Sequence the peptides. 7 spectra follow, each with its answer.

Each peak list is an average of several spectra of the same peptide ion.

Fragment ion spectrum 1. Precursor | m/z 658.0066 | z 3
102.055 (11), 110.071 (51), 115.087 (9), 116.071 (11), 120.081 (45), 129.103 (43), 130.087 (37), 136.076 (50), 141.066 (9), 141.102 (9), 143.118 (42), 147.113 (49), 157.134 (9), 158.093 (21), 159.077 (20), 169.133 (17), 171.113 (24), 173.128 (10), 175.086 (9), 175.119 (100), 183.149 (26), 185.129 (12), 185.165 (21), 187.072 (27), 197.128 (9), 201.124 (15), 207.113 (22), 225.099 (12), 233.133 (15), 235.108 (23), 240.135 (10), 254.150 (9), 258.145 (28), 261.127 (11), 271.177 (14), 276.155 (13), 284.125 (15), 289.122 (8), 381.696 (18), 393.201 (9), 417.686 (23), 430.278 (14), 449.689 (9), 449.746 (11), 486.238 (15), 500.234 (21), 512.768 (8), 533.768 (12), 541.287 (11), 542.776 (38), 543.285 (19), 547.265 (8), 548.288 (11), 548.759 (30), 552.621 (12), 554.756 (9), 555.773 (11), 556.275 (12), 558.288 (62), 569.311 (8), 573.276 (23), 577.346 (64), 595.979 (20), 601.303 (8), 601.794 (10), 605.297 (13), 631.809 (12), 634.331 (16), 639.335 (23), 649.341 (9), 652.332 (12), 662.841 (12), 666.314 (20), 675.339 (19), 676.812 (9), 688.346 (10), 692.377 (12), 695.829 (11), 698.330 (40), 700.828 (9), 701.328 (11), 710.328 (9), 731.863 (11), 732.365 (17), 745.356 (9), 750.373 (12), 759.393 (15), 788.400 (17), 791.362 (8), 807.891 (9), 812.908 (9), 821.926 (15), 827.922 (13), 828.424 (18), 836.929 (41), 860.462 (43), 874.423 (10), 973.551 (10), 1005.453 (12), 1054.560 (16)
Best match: ADLPLLSHNLPADFAALR + a potassium ion in place of a proton (+37.956 Da) (site open)
How sure: 90%
Labelled peaks:
m/z 110.071: imm(H)
m/z 120.081: imm(F)
m/z 158.093: y(1)-NH3+
m/z 175.119: y(1)+
m/z 271.177: y(2)-NH3+
m/z 284.125: int(PAD)
m/z 430.278: y(4)+
m/z 500.234: b(9)++
m/z 573.276: int(PADFAA)
m/z 577.346: y(5)+
m/z 605.297: b(11)++
m/z 631.809: b(12)-H2O++
m/z 634.331: y(17)+++
m/z 652.332: precursor-NH3+++
m/z 675.339: y(6)-NH3+
m/z 692.377: y(6)+
m/z 698.330: b(13)++
m/z 860.462: y(8)+
m/z 973.551: y(9)+

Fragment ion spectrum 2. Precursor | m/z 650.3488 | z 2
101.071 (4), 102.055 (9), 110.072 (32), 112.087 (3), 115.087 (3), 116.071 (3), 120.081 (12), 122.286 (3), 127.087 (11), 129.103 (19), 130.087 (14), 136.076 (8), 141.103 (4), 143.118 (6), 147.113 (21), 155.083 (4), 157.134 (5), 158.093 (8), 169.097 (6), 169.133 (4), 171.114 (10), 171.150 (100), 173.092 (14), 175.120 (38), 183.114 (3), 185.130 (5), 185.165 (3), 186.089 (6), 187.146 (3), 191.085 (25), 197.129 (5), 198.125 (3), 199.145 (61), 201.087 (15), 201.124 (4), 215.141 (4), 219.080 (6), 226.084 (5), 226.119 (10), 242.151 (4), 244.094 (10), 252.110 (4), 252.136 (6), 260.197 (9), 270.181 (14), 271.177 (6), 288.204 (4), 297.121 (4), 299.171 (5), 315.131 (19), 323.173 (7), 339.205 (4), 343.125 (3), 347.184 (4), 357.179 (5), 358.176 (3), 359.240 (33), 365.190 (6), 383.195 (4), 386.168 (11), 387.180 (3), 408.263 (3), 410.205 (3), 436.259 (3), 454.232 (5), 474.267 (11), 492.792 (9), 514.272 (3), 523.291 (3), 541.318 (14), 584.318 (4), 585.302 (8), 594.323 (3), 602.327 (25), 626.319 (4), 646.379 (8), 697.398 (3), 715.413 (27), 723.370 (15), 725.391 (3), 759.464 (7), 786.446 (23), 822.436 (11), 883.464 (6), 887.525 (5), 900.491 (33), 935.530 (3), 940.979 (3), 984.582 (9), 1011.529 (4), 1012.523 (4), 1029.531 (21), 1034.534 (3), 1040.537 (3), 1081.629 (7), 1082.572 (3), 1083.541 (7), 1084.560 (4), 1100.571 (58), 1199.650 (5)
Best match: VVAEN[+0.9840]ALQDALR
How sure: 99%
Intensity explained: 40%
Labelled peaks:
m/z 101.071: imm(Q)
m/z 102.055: imm(E)
m/z 112.087: imm(R-NH3)
m/z 158.093: y(1)-NH3+
m/z 171.150: a(2)+
m/z 175.120: y(1)+
m/z 199.145: b(2)+
m/z 270.181: b(3)+
m/z 271.177: y(2)-NH3+
m/z 288.204: y(2)+
m/z 315.131: int(QDA)
m/z 357.179: int(LQD)
m/z 359.240: y(3)+
m/z 474.267: y(4)+
m/z 584.318: y(5)-H2O+
m/z 602.327: y(5)+
m/z 697.398: y(6)-H2O+
m/z 715.413: y(6)+
m/z 786.446: y(7)+
m/z 883.464: y(8)-H2O+
m/z 1083.541: y(10)-H2O+
m/z 1084.560: y(10)-H2O+ isotope

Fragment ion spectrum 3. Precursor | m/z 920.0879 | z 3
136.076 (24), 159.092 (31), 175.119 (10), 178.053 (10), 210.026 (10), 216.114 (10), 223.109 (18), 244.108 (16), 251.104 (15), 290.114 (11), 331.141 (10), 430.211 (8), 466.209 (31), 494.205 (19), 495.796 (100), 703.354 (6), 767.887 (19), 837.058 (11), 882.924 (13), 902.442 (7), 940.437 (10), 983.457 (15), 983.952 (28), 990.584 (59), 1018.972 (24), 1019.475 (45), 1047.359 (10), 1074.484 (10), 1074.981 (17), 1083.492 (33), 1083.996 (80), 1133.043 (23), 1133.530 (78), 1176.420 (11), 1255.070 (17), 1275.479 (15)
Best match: YSGWVEASDNDEHYDPGKRITYR
How sure: 90%
Intensity explained: 77%
Labelled peaks:
m/z 136.076: imm(Y)
m/z 159.092: imm(W)
m/z 175.119: y(1)+
m/z 216.114: int(GW-CO)
m/z 223.109: a(2)+
m/z 244.108: int(GW)
m/z 251.104: b(2)+
m/z 290.114: b(3)-H2O+
m/z 331.141: int(SGW)
m/z 430.211: int(SGWV)
m/z 466.209: a(4)+
m/z 494.205: b(4)+
m/z 495.796: y(8)++
m/z 767.887: y(12)++
m/z 983.457: y(16)++
m/z 983.952: y(16)++ isotope
m/z 990.584: y(8)+
m/z 1018.972: y(17)++
m/z 1019.475: y(17)++ isotope
m/z 1074.484: y(18)-H2O++
m/z 1074.981: y(18)-NH3++
m/z 1083.492: y(18)++
m/z 1083.996: y(18)++ isotope
m/z 1133.043: y(19)++

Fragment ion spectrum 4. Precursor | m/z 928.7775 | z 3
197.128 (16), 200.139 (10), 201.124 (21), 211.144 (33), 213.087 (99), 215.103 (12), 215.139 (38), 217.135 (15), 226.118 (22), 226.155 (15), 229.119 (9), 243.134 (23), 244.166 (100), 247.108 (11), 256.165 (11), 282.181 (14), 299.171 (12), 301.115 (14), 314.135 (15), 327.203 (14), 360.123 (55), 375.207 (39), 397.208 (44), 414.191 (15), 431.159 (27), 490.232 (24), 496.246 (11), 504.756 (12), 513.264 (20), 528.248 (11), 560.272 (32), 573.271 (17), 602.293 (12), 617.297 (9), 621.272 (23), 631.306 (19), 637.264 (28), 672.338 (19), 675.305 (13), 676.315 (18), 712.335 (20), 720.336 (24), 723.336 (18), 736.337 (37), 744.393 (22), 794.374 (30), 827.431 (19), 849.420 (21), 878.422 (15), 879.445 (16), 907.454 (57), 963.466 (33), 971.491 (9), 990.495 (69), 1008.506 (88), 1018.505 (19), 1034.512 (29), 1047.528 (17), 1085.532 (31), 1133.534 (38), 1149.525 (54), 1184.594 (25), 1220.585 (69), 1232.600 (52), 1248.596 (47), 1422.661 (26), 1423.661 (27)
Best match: YPLADYALTPDMAIVDAN[+0.9840]LVM[+15.9949]DMPK
How sure: 98%
Intensity explained: 45%
Labelled peaks:
m/z 226.155: y(2)-H2O+
m/z 244.166: y(2)+
m/z 282.181: int(PLA)
m/z 314.135: int(TPD)
m/z 375.207: y(3)+
m/z 397.208: int(PLAD)
m/z 490.232: y(4)+
m/z 528.248: int(PDMAI)
m/z 560.272: b(5)+
m/z 573.271: y(5)-CH4SO+
m/z 631.306: int(PLADYA)
m/z 637.264: y(5)+
m/z 672.338: y(6)-CH4SO+
m/z 723.336: b(6)+
m/z 736.337: y(6)+
m/z 794.374: b(7)+
m/z 849.420: y(7)+
m/z 907.454: b(8)+
m/z 971.491: y(9)-CH4SO+
m/z 990.495: b(9)-H2O+
m/z 1008.506: b(9)+
m/z 1220.585: b(11)+
m/z 1422.661: b(13)+
m/z 1423.661: b(13)+ isotope

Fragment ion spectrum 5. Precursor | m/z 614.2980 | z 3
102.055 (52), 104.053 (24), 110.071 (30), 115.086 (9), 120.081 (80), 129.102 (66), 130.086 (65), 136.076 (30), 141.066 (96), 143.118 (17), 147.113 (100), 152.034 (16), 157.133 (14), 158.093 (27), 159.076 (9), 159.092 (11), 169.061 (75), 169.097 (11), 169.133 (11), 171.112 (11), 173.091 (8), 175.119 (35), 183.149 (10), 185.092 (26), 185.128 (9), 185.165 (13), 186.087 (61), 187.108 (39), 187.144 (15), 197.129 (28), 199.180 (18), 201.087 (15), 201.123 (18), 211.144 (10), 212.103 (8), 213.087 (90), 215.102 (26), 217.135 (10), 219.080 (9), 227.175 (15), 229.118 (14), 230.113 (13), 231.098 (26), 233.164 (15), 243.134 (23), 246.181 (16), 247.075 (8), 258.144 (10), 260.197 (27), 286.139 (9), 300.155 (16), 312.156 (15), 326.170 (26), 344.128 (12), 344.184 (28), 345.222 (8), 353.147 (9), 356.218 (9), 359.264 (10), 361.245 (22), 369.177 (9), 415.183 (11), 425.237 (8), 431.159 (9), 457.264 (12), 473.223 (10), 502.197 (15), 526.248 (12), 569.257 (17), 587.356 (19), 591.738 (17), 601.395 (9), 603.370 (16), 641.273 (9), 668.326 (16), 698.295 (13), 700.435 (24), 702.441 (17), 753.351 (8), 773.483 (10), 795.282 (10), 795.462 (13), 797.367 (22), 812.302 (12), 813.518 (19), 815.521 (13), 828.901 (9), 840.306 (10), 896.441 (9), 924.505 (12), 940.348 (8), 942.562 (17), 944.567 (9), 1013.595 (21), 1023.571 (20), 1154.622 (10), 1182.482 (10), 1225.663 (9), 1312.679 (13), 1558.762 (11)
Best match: ANPDMSAMVEGIELTLK, carrying a sodium ion in place of a proton (+21.982 Da) at an undetermined site
How sure: 99%
Labelled peaks:
m/z 102.055: imm(E)
m/z 104.053: imm(M)
m/z 129.102: y(1)-H2O+
m/z 130.086: y(1)-NH3+
m/z 147.113: y(1)+
m/z 158.093: a(2)+
m/z 169.061: b(2)-NH3+
m/z 186.087: b(2)+
m/z 260.197: y(2)+
m/z 286.139: int(VEG)
m/z 300.155: int(EGI)
m/z 344.128: int(PDM)
m/z 361.245: y(3)+
m/z 431.159: int(PDMS)
m/z 502.197: int(PDMSA)
m/z 795.462: y(7)+
m/z 924.505: y(8)+
m/z 1023.571: y(9)+
m/z 1154.622: y(10)+
m/z 1225.663: y(11)+
m/z 1312.679: y(12)+
m/z 1558.762: y(14)+

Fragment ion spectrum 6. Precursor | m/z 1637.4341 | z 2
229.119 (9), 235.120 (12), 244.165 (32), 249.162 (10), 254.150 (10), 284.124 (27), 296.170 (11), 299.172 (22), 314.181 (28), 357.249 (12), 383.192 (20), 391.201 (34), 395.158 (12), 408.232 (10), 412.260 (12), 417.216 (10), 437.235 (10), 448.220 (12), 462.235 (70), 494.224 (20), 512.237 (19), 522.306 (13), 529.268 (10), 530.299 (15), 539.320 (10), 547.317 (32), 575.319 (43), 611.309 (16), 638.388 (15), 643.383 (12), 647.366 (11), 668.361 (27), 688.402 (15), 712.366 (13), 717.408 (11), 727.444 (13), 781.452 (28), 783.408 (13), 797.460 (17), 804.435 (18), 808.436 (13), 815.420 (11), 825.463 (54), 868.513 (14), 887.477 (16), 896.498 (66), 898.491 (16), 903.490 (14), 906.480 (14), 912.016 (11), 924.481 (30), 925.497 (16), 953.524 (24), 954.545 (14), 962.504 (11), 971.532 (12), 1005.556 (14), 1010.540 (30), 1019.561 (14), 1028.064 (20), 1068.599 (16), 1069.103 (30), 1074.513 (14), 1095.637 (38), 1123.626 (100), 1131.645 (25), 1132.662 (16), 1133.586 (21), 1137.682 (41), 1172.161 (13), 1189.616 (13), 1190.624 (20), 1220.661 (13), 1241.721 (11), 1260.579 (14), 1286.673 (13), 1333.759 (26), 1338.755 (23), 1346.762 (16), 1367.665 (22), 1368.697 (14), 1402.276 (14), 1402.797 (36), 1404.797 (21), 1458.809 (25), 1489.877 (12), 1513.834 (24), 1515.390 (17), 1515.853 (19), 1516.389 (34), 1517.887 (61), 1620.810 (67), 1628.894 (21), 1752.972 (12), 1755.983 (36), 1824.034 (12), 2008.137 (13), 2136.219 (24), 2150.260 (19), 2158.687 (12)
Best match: YLNAIIHAGGLPIALPHALAEPSLLEQ[+0.9840]LLPK
How sure: 99%
Intensity explained: 42%
Labelled peaks:
m/z 244.165: y(2)+
m/z 249.162: a(2)+
m/z 299.172: int(LNA)
m/z 357.249: y(3)+
m/z 391.201: b(3)+
m/z 412.260: int(LNAI)
m/z 462.235: b(4)+
m/z 547.317: a(5)+
m/z 575.319: b(5)+
m/z 688.402: b(6)+
m/z 797.460: a(7)+
m/z 808.436: b(7)-NH3+
m/z 825.463: b(7)+
m/z 868.513: a(8)+
m/z 896.498: b(8)+
m/z 912.016: b(18)++
m/z 953.524: b(9)+
m/z 1010.540: b(10)+
m/z 1068.599: b(21)++
m/z 1069.103: b(21)++ isotope
m/z 1095.637: a(11)+
m/z 1123.626: b(11)+
m/z 1132.662: y(21)++
m/z 1333.759: b(13)+
m/z 1338.755: y(12)+
m/z 1404.797: b(14)+
m/z 1489.877: a(15)+
m/z 1515.853: b(29)++
m/z 1517.887: b(15)+
m/z 2136.219: b(21)+

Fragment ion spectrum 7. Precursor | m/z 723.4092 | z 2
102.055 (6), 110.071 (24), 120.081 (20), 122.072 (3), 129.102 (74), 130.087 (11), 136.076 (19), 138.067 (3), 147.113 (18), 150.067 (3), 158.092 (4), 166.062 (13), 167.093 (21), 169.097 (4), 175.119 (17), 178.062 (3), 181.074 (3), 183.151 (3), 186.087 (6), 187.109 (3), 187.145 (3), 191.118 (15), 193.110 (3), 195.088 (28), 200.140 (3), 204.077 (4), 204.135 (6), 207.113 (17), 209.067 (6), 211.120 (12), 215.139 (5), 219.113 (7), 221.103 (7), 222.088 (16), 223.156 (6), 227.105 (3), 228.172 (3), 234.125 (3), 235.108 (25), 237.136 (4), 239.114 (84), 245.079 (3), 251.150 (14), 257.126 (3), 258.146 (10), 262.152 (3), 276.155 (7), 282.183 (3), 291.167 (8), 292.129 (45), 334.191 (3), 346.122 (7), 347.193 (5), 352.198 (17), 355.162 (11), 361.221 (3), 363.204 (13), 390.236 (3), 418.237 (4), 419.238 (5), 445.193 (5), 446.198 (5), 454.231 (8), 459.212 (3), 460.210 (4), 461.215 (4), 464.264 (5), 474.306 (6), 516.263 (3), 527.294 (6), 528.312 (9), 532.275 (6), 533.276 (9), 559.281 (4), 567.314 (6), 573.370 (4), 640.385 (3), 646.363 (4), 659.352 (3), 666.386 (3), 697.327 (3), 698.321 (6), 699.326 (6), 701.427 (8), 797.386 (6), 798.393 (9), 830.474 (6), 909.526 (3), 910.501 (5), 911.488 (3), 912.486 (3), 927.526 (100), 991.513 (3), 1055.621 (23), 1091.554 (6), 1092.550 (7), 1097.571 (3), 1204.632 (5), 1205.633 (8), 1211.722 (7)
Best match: YAGVKPEQVLVSR
How sure: 99%
Intensity explained: 34%
Labelled peaks:
m/z 102.055: imm(E)
m/z 136.076: imm(Y)
m/z 158.092: y(1)-NH3+
m/z 175.119: y(1)+
m/z 207.113: a(2)+
m/z 235.108: b(2)+
m/z 262.152: y(2)+
m/z 292.129: b(3)+
m/z 355.162: int(PEQ)
m/z 361.221: y(3)+
m/z 454.231: int(PEQV)
m/z 464.264: y(8)++
m/z 474.306: y(4)+
m/z 528.312: y(9)++
m/z 567.314: int(PEQVL)
m/z 573.370: y(5)+
m/z 666.386: int(PEQVLV)
m/z 701.427: y(6)+
m/z 830.474: y(7)+
m/z 909.526: y(8)-H2O+
m/z 910.501: y(8)-NH3+
m/z 927.526: y(8)+
m/z 1055.621: y(9)+
m/z 1211.722: y(11)+

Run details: The sample comes from Escherichia coli. Precursors were fragmented using HCD.